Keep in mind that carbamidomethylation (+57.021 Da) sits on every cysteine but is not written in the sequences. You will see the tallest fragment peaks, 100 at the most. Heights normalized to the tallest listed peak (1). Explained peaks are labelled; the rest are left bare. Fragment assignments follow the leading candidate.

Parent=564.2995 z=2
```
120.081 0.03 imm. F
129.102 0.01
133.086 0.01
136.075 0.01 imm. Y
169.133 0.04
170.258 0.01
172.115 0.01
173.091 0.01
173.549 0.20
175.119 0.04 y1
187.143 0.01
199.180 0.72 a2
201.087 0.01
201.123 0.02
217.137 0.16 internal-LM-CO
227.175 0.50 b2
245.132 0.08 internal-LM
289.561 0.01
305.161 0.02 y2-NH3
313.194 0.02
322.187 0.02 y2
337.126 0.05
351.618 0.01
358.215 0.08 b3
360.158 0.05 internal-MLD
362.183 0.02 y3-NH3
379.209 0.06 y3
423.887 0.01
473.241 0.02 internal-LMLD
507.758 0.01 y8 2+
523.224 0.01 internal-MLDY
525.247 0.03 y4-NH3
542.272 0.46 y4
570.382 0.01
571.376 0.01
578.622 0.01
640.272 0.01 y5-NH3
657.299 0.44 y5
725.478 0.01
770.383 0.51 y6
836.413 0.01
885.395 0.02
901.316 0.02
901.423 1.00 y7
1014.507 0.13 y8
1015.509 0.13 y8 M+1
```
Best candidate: LLMLDYGFR (99%)
Mods: none | Calculated monoisotopic mass: 1126.5845 Da | Precursor error: -0.0 ppm | Precursor neutral mass: 1126.584 Da

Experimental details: Source organism: Mus musculus. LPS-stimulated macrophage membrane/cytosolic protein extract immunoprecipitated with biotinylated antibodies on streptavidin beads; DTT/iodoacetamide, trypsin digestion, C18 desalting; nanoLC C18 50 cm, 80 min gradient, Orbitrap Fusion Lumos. The sample: material: macrophage protein extract; treatment: LPS stimulation overnight; dose: 500 ng/ml LPS; extract: immunoprecipitation with biotinylated monoclonal antibody. Enzyme used for proteolysis: trypsin. Spectra from Orbitrap Fusion Lumos, fragmentation method HCD.